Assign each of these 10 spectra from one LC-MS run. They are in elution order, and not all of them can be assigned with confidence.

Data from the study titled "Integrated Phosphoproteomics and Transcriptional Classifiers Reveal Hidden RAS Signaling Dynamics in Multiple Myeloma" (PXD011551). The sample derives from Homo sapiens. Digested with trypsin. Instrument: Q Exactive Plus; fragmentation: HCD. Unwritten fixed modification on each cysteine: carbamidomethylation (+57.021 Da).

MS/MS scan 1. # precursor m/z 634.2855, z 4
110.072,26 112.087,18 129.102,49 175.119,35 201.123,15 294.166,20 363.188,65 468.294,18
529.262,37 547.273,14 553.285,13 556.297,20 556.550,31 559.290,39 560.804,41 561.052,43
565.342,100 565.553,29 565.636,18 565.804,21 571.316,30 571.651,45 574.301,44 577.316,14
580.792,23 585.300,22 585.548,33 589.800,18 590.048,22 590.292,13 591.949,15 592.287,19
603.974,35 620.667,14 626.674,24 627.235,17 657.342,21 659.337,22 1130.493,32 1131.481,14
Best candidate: RHS(ph)PS(ph)PRPRAPQTSSS(ph)PPPVR [speculative]; RHS(ph)PSPRPRAPQTS(ph)SS(ph)PPPVR [speculative]; RHS(ph)PSPRPRAPQTSS(ph)S(ph)PPPVR [speculative]; RHS(ph)PSPRPRAPQT(ph)SSS(ph)PPPVR [speculative]
The fragments leave the site open.
Annotation (best match): H immonium at 110.07; R-NH3 immonium at 112.09; y1 at 175.12; b2 at 294.17; b3-H3PO4 at 363.19; y4 at 468.29; y5 at 565.34; y16^3 at 603.97; b5-H3PO4 at 627.24

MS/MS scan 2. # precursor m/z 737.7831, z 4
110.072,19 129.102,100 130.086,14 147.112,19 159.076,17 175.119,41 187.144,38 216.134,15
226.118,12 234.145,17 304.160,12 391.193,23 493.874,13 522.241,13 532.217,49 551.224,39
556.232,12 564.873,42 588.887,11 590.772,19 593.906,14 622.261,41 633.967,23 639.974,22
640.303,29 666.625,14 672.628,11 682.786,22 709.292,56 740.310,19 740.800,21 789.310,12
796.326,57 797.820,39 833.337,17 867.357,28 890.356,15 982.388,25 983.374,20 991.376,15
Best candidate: RRYESYGMHS(ph)DDDANSDASSACSER selected as M+2 [good]
Annotation: H immonium at 110.07; AS internal at 159.08; y1 at 175.12; y2 at 304.16; y3 at 391.19; b8^2 at 522.24; y4 at 551.22; b13^3 at 564.87; b9^2 at 590.77; y5 at 622.26; b11-H3PO4^2 at 682.79; y6 at 709.29; b12-H3PO4^2 at 740.31; y7 at 796.33; b13-H3PO4^2 at 797.82; b14-H3PO4^2 at 833.34; y8 at 867.36; b15-H3PO4^2 at 890.36; y9 at 982.39; b17-H3PO4^2 at 991.38

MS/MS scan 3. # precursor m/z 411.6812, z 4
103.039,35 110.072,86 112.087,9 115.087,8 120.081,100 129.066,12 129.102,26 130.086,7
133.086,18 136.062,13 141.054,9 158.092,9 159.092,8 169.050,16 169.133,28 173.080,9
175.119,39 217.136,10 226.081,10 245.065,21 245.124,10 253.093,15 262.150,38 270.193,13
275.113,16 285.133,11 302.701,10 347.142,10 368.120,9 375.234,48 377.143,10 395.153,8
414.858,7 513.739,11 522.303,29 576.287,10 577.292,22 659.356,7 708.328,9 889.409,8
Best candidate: KS(ph)SSFHDDHFLSR selected as M+1 [tentative]; KSS(ph)SFHDDHFLSR selected as M+1 [speculative]; KSSS(ph)FHDDHFLSR selected as M+1 [speculative]
The fragments leave the site open.
Annotation (best match): H immonium at 110.07; R-NH3 immonium at 112.09; F immonium at 120.08; y1-NH3 at 158.09; y1 at 175.12; y2-NH3 at 245.12; HD internal at 253.09; y2 at 262.15; FH internal at 285.13; HDD internal at 368.12; y3 at 375.23; y8^2 at 513.74; y4 at 522.30; y5 at 659.36; y7 at 889.41

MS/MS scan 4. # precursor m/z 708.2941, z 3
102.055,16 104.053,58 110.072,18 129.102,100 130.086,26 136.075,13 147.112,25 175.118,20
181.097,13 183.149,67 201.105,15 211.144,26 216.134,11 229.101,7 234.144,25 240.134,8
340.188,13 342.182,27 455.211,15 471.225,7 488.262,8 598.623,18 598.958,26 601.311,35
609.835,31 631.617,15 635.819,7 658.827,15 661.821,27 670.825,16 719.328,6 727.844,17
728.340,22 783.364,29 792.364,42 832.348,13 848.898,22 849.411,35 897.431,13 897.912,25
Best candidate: MPIEDS(ph)S(ph)PEKGREEAASK selected as M+2 [firm]
Annotation: E immonium at 102.06; M immonium at 104.05; y1-H2O at 129.10; y1-NH3 at 130.09; y1 at 147.11; a2 at 201.11; y2-H2O at 216.13; b2 at 229.10; y2 at 234.14; PIE internal at 340.19; b3 at 342.18; PIED internal at 455.21; b4 at 471.23; y9^2 at 488.26; y11^2 at 601.31; y12-H3PO4^2 at 635.82; y13-H3PO4^2 at 719.33

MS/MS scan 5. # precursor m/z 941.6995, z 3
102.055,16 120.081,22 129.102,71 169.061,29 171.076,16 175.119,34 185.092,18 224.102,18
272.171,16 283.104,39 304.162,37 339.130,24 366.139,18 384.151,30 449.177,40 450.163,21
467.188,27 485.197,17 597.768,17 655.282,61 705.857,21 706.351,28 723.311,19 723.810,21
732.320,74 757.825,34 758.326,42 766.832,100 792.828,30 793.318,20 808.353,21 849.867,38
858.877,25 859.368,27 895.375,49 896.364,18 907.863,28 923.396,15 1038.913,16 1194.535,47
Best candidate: EGNTTEDDFPS(ph)SPGN(deam)GNKSSNSSEER [good]
Annotation: a1 at 102.06; F immonium at 120.08; b2-H2O at 169.06; y1 at 175.12; SP internal at 185.09; b3-H2O at 283.10; y2 at 304.16; b4-H2O at 384.15; b5-H2O at 485.20; y11^2 at 597.77; y12^2 at 655.28; y14-H2O^2 at 723.31; y14-NH3^2 at 723.81; y14^2 at 732.32; y15-H2O^2 at 766.83; y17-H3PO4^2 at 858.88; y8 at 895.38; y17^2 at 907.86; y19^2 at 1038.91; y11 at 1194.54

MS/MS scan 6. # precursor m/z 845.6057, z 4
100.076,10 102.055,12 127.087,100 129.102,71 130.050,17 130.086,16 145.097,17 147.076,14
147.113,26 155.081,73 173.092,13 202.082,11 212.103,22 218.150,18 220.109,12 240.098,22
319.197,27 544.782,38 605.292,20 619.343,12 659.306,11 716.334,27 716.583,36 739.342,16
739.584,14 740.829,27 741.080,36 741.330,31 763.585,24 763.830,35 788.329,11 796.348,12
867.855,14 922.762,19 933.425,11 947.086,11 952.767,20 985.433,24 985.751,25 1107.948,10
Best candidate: ATGPPS(ph)QNSNIGTGRGSEGDCS(ph)PEDKNSVTAK selected as M+1 [speculative]; ATGPPSQNS(ph)NIGTGRGSEGDCS(ph)PEDKNSVTAK selected as M+1 [speculative]; ATGPPSQNSNIGTGRGS(ph)EGDCS(ph)PEDKNSVTAK selected as M+1 [speculative]; ATGPPSQNSNIGT(ph)GRGSEGDCS(ph)PEDKNSVTAK selected as M+1 [speculative]
The fragments leave the site open.
Annotation (best match): E immonium at 102.06; y1-H2O at 129.10; y1-NH3 at 130.09; a2 at 145.10; y1 at 147.11; b2-H2O at 155.08; b2 at 173.09; b3-H2O at 212.10; y2 at 218.15; y3 at 319.20; y10^2 at 544.78; y6 at 619.34; y12-H3PO4^2 at 659.31; b20-H3PO4^2 at 933.43; y21-NH3^2 at 1107.95

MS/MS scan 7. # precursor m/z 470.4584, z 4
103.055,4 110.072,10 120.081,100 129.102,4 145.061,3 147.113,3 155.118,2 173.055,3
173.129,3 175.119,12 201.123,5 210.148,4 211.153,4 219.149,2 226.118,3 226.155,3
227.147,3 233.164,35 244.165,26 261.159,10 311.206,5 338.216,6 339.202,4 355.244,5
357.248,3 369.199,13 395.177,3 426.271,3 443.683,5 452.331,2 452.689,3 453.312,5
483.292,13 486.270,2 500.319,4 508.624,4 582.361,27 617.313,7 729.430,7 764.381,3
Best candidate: N(deam)GGS(ph)MHHLSLFFTGHR [speculative]
Annotation: H immonium at 110.07; F immonium at 120.08; a2 at 145.06; b2 at 173.06; LS-CO internal at 173.13; y1 at 175.12; LS internal at 201.12; LF-CO internal at 233.16; LF internal at 261.16; y3 at 369.20; b9-H3PO4^2 at 452.69; y5 at 617.31; y6 at 764.38

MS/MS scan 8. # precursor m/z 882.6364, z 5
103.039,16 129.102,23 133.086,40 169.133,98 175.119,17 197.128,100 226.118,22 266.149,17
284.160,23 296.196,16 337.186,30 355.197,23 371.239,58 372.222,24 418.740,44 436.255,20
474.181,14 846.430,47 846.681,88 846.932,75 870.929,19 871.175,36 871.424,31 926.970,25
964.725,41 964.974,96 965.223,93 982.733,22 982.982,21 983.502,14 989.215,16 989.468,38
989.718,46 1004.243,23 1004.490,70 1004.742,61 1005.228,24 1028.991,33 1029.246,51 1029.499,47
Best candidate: VPVS(ph)APSSSDPWTGRELTNRHSLPFSLPSQMEPRPDVPR selected as M+2 [speculative]; VPVSAPSSS(ph)DPWTGRELTNRHSLPFSLPSQMEPRPDVPR selected as M+2 [speculative]; VPVSAPSS(ph)SDPWTGRELTNRHSLPFSLPSQMEPRPDVPR selected as M+2 [speculative]; VPVSAPS(ph)SSDPWTGRELTNRHSLPFSLPSQMEPRPDVPR selected as M+2 [speculative]
The fragments leave the site open.
Annotation (best match): a2 at 169.13; y1 at 175.12; b2 at 197.13; b3 at 296.20; y3 at 371.24; y7^2 at 418.74; b5-H3PO4 at 436.26; PSSSD internal at 474.18; y16^2 at 926.97

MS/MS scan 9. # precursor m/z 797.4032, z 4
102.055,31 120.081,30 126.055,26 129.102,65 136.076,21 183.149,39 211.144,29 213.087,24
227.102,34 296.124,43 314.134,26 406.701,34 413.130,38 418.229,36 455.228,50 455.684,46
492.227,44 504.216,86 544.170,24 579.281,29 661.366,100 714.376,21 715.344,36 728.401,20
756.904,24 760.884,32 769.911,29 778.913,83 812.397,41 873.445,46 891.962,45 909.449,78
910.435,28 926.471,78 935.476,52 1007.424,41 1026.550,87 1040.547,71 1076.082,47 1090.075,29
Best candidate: RREAEALLQSMGLTPESPIVPPPMS(ph)PSSK selected as M+1 [good]
Annotation: E immonium at 102.06; y1-H2O at 129.10; PI-CO internal at 183.15; PI internal at 211.14; PE internal at 227.10; PES-H2O internal at 296.12; PES internal at 314.13; y8-H3PO4^2 at 406.70; y4 at 418.23; y9-H3PO4^2 at 455.23; y9^2 at 504.22; y7-H3PO4 at 715.34; b14-H2O^2 at 769.91; b14^2 at 778.91; y8-H3PO4 at 812.40; b16^2 at 891.96; y9-H3PO4 at 909.45; b17-H2O^2 at 926.47; b17^2 at 935.48; y9 at 1007.42; b19^2 at 1040.55; b20^2 at 1090.08

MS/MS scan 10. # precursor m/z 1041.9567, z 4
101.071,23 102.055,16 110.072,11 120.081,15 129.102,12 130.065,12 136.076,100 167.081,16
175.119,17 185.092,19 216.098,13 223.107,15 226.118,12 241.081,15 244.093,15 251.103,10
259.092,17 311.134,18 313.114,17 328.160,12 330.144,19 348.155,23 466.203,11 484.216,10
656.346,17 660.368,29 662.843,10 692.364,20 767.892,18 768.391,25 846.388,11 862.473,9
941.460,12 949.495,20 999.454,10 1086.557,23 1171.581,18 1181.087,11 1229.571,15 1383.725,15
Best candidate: QAQSS(ph)PPWSYDQSYPSYLSQMTS(ph)PSIHSTTPLSSTR selected as M+2 [tentative]; QAQSS(ph)PPWSYDQSYPSYLS(ph)QMTSPSIHSTTPLSSTR selected as M+2 [speculative]; QAQSS(ph)PPWSYDQSYPSYLSQMT(ph)SPSIHSTTPLSSTR selected as M+2 [speculative]
The fragments leave the site open.
Annotation (best match): a1 at 101.07; H immonium at 110.07; Y immonium at 136.08; PS-H2O internal at 167.08; y1 at 175.12; PS internal at 185.09; QS internal at 216.10; SY-CO internal at 223.11; DQ internal at 244.09; SY internal at 251.10; b3-NH3 at 311.13; b3 at 328.16; SYP-H2O internal at 330.14; SYP internal at 348.16; b5-H3PO4 at 484.22; y6 at 660.37; y13^2 at 692.36; y9 at 949.50; y18^2 at 999.45; y10 at 1086.56; y22^2 at 1229.57; y13 at 1383.73